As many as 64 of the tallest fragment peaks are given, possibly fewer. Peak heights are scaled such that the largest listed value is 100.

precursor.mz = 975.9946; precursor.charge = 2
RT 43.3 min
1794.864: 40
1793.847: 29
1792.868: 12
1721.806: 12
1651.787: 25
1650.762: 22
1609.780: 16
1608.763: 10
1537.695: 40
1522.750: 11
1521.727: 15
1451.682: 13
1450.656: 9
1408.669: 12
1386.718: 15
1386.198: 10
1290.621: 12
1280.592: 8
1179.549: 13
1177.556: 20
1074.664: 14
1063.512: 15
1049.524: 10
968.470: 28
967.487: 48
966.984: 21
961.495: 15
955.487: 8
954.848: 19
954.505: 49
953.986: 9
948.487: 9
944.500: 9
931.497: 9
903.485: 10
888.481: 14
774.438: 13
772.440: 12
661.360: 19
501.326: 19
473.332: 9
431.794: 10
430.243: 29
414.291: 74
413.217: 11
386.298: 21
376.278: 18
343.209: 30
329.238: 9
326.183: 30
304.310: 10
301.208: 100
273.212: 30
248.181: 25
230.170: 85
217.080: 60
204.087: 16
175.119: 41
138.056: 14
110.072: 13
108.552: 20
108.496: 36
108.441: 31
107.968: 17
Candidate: [+229.1629]-AISC[+57.0215]LNC[+57.0215]MTQLSPAR
Certainty: near certain
Molecular formula: C77[13C]4H140N23[15N]O25S3; Error: +3.0 ppm; Share of listed intensity explained: 56%; Cleavages seen: 13 of 14; Protein match: Wolframin ER transmembrane glycoprotein (Wfs1, E9PT53); Protein positions: 897-911; Precursor neutral mass: 1949.975 Da
Labelled peaks: 175.12 = y(1); 230.17 = whole tag; 273.21 = a(1); 301.21 = b(1); 326.18 = y(3)-NH3; 343.21 = y(3); 386.30 = a(2); 413.22 = y(4)-NH3; 414.29 = b(2); 430.24 = y(4); 473.33 = a(3); 501.33 = b(3); 661.36 = b(4); 772.44 = y(7); 774.44 = b(5); 888.48 = b(6); 903.49 = y(8); 966.98 = precursor-H2O++; 967.49 = precursor-NH3++; 1063.51 = y(9); 1177.56 = y(10); 1179.55 = b(8); 1280.59 = b(9); 1290.62 = y(11); 1408.67 = b(10); 1450.66 = y(12); 1521.73 = b(11); 1537.70 = y(13); 1608.76 = b(12); 1609.78 = b(12) isotope; 1650.76 = y(14)

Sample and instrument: The sample originates from Rattus norvegicus. Conditions of this sample: material: adenohypophysis; multiplexed conditions: negative control and GnRH (gonadorelin) treated. The digestion used trypsin. MS instrument: Q Exactive HF | fragmentation: HCD.